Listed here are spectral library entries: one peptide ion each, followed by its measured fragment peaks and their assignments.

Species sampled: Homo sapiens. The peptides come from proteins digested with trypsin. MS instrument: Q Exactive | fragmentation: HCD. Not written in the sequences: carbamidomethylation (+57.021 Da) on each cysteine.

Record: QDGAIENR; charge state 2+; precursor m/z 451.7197
129.065   14 int. GA
129.102   24
130.086   9
136.075   16
147.112   11
158.092   21 y1-NH3
171.076   13
175.119   100 y1
181.060   17
188.103   22
198.087   24
216.098   24 a2
226.082   14 b2-H2O
227.066   19 b2-NH3
244.091   12 b2
247.107   12
249.159   33
272.134   14 y2-NH3
283.104   10 b3-H2O
284.087   22 b3-NH3
289.162   45 y2
299.134   14
322.187   35
327.129   12
327.203   16
355.123   13 b4-NH3
418.204   58 y3
431.235   15
442.711   49 parent-H2O 2+
455.298   11
473.307   67
531.287   53 y4
544.321   17
586.389   18
602.318   10
609.265   10
645.363   24
659.346   48 y6
687.434   20
774.373   18 y7
Estimated confidence: 99%

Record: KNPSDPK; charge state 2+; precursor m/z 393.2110
129.102   58 y1-H2O
130.087   7 y1-NH3
147.113   22 y1
149.024   13
175.119   3
184.108   2 int. NP-CO
198.124   3
208.108   4
209.092   6
209.129   4
212.104   3 int. NP
224.140   4
225.136   2 b2-H2O
226.120   16 b2-NH3
226.155   17 y2-H2O
227.139   3 y2-NH3
243.145   13 b2
244.166   100 y2
251.151   2
282.108   6 int. PSD-H2O
300.119   20 int. PSD
327.647   3
341.187   9
349.846   2
350.179   2
358.173   2
380.107   2
383.193   3
390.212   2
396.151   4
397.139   3
414.162   10 int. NPSD
430.241   6
524.251   5 b5-H2O
525.228   6 b5-NH3
542.258   32 b5
543.271   13
559.356   4
608.316   23
657.322   3 y6
Estimated confidence: 99%

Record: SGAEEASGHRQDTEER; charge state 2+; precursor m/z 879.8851
138.055   9
151.746   6
168.066   6
175.119   49 y1
216.098   7 b3
237.160   7
269.123   6
304.162   73 y2
309.143   6
309.268   9
309.795   7
345.142   7 b4
420.754   6
421.144   6
421.358   7
475.607   8
534.253   100 y4
603.244   8
643.301   37 y11 2+
707.816   30 y12 2+
723.493   7
777.336   18 y6
840.867   14
849.361   9
849.867   25
857.874   17
862.360   17
870.878   56 parent-H2O 2+
871.376   88 parent-NH3 2+
946.092   8
982.434   12 b10
1110.502   9 b11
1197.522   9 y10-NH3
1225.516   82 b12
1455.618   28 b14
1584.666   18 b15
1602.658   14
1681.397   12
1684.489   14
1686.161   14
Estimated confidence: 99%

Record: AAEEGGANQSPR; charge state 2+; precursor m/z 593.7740
129.102   4
143.082   16 b2
147.113   4
161.092   5
167.055   10
189.087   4
201.087   6
221.084   4
234.145   7
239.073   3
239.095   33
241.081   4
244.166   4
259.091   4
268.979   7
272.125   5 b3
272.173   9 y2
285.010   56
286.010   12
299.062   30
303.021   13
344.976   7
350.219   22
355.070   100
359.204   9 y3
373.079   8
381.224   3
415.036   3
418.997   14
446.383   3
487.262   4 y4
529.273   6
601.311   10 y5
604.295   4
607.254   3
672.347   3 y6
729.366   11 y7
786.384   34 y8
915.424   14 y9
1044.451   4
Estimated confidence: 99%